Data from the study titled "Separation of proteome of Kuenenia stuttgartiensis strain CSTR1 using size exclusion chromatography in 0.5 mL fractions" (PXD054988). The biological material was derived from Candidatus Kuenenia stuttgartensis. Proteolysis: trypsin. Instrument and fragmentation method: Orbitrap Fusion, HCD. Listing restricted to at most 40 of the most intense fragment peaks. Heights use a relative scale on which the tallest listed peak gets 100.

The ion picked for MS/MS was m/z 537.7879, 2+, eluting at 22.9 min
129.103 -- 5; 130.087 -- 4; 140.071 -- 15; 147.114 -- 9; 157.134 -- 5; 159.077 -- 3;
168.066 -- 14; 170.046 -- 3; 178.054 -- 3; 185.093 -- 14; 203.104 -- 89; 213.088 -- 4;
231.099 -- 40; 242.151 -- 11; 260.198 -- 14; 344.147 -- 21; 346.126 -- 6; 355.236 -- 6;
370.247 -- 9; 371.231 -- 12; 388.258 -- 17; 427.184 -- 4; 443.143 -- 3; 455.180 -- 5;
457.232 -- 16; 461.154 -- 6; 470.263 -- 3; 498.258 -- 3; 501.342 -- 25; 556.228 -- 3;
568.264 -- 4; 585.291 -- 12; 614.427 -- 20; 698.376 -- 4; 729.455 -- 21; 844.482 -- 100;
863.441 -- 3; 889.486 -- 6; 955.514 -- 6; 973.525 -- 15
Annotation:
- y1, 147.114
- y2, 260.198
- y3, 388.258
- y4, 501.342
- y5, 614.427
- y6, 729.455
- y7, 844.482
- y8, 973.525
- b2, 231.099
- b3, 346.126
- b4, 461.154
- y1-H2O, 129.103
- y1-NH3, 130.087
- y3-H2O, 370.247
- y3-NH3, 371.231
- y8-H2O, 955.514
- b2-H2O, 213.088
- b4-H2O, 443.143
- b5-H2O, 556.228
- a2, 203.104
- internal LQ, 242.151
- internal DDL, 344.147
- internal LLQ, 355.236
- internal DDLL, 457.232
- internal DLLQ, 470.263
Suggested sequence: TEDDLLQIK, firm, 99%
Molecular formula: C46H79N11O18
Calculated mass: 1073.5605 Da
Share of listed intensity explained: 83%
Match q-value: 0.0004
Organism: Kuenenia stuttgartiensis
Stretches of unproven order: none